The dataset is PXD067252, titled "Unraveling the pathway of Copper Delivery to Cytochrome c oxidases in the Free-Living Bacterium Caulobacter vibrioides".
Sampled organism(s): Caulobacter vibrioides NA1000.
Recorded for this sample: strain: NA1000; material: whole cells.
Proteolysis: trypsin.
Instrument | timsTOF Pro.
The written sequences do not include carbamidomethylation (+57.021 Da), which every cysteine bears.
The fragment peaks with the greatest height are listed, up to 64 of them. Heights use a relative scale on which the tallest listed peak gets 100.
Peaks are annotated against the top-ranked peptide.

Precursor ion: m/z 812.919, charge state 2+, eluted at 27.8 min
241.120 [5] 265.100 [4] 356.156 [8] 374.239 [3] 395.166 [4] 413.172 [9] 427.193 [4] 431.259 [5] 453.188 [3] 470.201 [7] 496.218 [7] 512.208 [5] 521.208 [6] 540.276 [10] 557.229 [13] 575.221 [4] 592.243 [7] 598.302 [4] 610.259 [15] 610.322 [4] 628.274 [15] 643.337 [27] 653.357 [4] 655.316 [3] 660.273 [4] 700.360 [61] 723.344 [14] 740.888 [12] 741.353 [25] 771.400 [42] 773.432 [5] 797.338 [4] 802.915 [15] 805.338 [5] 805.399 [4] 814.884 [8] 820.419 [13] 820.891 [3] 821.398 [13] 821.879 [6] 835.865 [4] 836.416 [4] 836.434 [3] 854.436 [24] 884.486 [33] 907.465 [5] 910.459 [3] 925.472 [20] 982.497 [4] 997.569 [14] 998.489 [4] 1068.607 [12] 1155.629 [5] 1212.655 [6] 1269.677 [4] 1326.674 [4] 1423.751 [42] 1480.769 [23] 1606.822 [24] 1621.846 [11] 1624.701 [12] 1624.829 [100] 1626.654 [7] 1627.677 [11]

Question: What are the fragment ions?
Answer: {"1624.829": "parent", "700.360": "y7", "1423.751": "y16", "771.400": "y8", "884.486": "y9", "643.337": "y6", "741.353": "b10", "854.436": "b11", "1480.769": "y17", "925.472": "b12", "610.259": "b9-18", "628.274": "b9", "997.569": "y10", "723.344": "b10-18", "557.229": "b8", "1068.607": "y11", "740.888": "y17^2", "413.172": "b6", "356.156": "b5", "470.201": "b7", "1212.655": "y13", "907.465": "b12-18", "431.259": "y4", "1155.629": "y12", "1269.677": "y14", "982.497": "b13", "395.166": "b6-18", "427.193": "int(PGGGSA)", "374.239": "y3", "836.434": "b11-18"}

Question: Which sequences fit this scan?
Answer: SGGPGGGSAIIAGPDGVQK (99%)

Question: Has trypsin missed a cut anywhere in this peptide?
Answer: The peptide contains none.

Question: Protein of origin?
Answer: Type II secretion pathway protein C (CCNA_00171, A0A0H3C2Y0), residues 88 to 106.

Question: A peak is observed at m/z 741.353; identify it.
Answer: The signal at m/z 741.353 corresponds to b10, namely the first 10 residues (SGGPGGGSAI), charge 1+.